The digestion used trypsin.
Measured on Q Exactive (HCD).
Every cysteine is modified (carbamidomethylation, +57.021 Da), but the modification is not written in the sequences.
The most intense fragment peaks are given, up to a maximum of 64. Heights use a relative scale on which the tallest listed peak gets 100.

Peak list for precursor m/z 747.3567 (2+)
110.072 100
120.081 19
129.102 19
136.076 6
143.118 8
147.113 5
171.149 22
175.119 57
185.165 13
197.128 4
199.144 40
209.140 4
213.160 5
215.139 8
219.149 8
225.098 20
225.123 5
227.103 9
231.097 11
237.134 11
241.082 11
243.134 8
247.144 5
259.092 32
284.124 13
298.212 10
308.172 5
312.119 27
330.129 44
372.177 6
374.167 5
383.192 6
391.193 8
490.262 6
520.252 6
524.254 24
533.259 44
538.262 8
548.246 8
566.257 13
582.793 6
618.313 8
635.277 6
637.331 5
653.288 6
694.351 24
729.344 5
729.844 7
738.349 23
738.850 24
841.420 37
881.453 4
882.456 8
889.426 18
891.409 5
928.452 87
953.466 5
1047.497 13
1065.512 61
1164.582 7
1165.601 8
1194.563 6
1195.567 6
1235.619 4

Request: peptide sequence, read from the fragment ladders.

Taking the precursor at m/z 747.3567 with its charge of 2+, we get a neutral mass of 1492.699 Da.

Take water plus a proton (19.018) as the start and read the y series from the C-terminus:
y1 175.119: +156.101 = R
y3 391.193: +216.074 = a gap, perhaps D + T, or E + S
y4 490.262: +99.069 = V
y5 637.331: +147.069 = F
y6 694.351: +57.020 = G
y7 841.420: +147.069 = F
y8 928.452: +87.032 = S
y9 1065.512: +137.060 = H
y10 1164.582: +99.070 = V
y11 1235.619: +71.037 = A
Remaining mass between the last y ion and MH+: 258.09 = a mass that would fit E + E

Series: b; read from: N-terminus; start: a proton (1.007):
b2 259.092: +258.085 = a mass that would fit E + E
b3 330.129: +71.037 = A
b5 566.257: +236.128 = a gap, perhaps H + V
b6 653.288: +87.031 = S

Result: [258.085 Da]AVHSFGFV[216.074 Da]R, incomplete where a mass is shown.

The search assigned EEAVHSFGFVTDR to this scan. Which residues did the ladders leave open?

Gap 258.085 -> EE (258.085)
Gap 216.074 -> TD (216.075)
Calculated mass 1492.695 Da; observed 1492.699 Da.

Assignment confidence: 99%
Annotation:
ion	m/z
imm(H)	110.07
imm(F)	120.08
y1	175.12
VH-CO internal	209.14
FV-CO internal	219.15
HS internal	225.10
a2	231.10
VH internal	237.13
b2-H2O	241.08
FV internal	247.14
b2	259.09
AVH internal	308.17
b3-H2O	312.12
b3	330.13
y3-NH3	374.17
y3	391.19
y4	490.26
y9-H2O^2	524.25
y9^2	533.26
a5	538.26
b5-H2O	548.25
b5	566.26
y10^2	582.79
y11^2	618.31
b6-H2O	635.28
y5	637.33
b6	653.29
y6	694.35
p-H2O^2	738.35
p-H2O^2 M+1	738.85
y7	841.42
y8	928.45
y9-H2O	1047.50
y9	1065.51
y10	1164.58
y11	1235.62